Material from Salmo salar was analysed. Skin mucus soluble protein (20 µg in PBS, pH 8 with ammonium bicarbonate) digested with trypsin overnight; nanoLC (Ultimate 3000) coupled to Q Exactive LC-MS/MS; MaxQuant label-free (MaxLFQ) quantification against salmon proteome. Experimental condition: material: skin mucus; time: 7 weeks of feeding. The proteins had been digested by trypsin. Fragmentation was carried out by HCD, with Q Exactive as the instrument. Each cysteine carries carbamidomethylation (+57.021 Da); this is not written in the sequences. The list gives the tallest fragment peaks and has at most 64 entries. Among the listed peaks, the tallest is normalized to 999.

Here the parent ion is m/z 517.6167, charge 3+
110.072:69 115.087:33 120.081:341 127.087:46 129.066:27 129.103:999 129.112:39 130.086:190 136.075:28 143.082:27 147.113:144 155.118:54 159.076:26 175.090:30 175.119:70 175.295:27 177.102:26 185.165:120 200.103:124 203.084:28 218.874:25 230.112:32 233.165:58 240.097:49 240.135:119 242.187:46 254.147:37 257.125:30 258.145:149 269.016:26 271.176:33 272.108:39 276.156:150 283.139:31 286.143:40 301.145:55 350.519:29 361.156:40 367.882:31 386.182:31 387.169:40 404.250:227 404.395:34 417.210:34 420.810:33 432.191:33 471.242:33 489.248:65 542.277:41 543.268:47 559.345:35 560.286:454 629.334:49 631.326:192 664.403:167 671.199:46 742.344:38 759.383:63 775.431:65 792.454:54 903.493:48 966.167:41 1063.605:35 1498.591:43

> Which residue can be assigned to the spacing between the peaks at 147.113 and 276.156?
Gap of 129.043 observed, consistent with residue mass 129.043 for glutamate (E).

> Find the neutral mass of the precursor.
Computed: 1549.828 Da. Method: (m/z − 1.00728) × 3.

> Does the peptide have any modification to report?
No reportable modification.

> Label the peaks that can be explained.
147.113 is y1, 276.156 is y2, 404.250 is y3, 664.403 is y5, 792.454 is y6, 271.176 is b3, 489.248 is b5, 560.286 is b6, 631.326 is b7, 759.383 is b8, 129.103 is y1-H2O, 130.086 is y1-NH3, 258.145 is y2-H2O, 775.431 is y6-NH3, 903.493 is y7-NH3, 254.147 is b3-NH3, 127.087 is b3-H2O++, 471.242 is b5-H2O, 542.277 is b6-H2O, 115.087 is AA-CO internal, 143.082 is AA internal, 159.076 is SA internal, 175.090 is AM-CO internal, 200.103 is AQ internal, 203.084 is AM internal, 230.112 is SAA internal, 242.187 is IK internal, 257.125 is QQ internal, 361.156 is AAMS internal, 120.081 is imm F

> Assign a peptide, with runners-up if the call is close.
KAAMSAAQQFIKEK (confident, 99%)

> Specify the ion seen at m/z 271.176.
The ion at m/z 271.176 is b3, corresponding to the first 3 residues (KAA), charge 1+.

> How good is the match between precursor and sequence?
We calculate m/z 517.6168, so the error is -0.2 ppm.